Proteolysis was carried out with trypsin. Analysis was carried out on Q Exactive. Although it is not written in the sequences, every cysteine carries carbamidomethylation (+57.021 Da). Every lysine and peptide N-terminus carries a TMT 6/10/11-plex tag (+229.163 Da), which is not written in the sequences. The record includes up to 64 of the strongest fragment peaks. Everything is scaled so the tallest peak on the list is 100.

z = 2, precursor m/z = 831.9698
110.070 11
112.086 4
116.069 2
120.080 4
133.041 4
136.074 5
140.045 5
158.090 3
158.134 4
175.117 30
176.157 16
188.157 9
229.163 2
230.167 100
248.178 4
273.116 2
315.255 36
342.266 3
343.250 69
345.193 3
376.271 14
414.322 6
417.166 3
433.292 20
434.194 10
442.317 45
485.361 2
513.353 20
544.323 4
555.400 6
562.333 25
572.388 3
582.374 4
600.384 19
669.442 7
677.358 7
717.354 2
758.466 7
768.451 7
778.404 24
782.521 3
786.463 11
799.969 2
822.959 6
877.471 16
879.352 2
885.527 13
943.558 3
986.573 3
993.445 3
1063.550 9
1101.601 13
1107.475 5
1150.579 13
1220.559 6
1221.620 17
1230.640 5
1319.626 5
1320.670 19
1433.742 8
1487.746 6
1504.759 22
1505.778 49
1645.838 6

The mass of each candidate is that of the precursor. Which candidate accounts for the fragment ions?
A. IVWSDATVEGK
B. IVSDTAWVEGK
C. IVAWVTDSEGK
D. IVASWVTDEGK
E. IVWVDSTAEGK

Answer D: IVASWVTDEGK.

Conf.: 99%
Explained peaks: 230.167 whole tag, 343.250 b(1), 442.317 b(2), 315.255 a(1), 562.333 y(3), 778.404 y(5), 513.353 b(3), 433.292 y(2), 600.384 b(4), 1221.620 y(9), 877.471 y(6), 376.271 y(1), 1150.579 y(8), 885.527 b(6), 1101.601 b(8), 786.463 b(5), 1063.550 y(7), 677.358 y(4), 758.466 a(5), 768.451 b(5)-H2O, 822.959 parent-H2O 2+, 414.322 a(2), 1230.640 b(9), 582.374 b(4)-H2O, 544.323 y(3)-H2O, 986.573 b(7), 572.388 a(4), 485.361 a(3)